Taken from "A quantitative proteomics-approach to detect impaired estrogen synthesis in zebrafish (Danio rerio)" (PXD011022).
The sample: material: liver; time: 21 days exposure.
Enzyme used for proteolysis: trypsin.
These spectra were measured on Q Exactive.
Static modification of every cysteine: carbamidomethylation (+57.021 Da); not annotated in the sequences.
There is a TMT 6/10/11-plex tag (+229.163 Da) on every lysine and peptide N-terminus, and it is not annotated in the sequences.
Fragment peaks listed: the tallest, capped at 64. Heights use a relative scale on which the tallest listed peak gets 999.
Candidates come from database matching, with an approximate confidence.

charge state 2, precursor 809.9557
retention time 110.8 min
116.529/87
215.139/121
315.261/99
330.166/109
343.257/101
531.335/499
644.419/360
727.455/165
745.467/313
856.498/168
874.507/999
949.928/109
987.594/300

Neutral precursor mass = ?
1617.897 Da, which is the difference m/z − 1.00728 multiplied by 2.

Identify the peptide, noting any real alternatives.
ITSITELVDANTL, probability 0.99

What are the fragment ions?
874.507 b6 | 531.335 b3 | 644.419 b4 | 745.467 b5 | 987.594 b7 | 856.498 b6-H2O | 727.455 b5-H2O | 215.139 y2-H2O | 330.166 y3-NH3 | 343.257 b1 | 315.261 a1

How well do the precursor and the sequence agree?
The mass error is -3.7 ppm, as the calculated m/z is 809.9587.

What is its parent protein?
Fatty acid binding protein 1-B.1 (fabp1b.1, Q4VBT1), residues 97 to 109.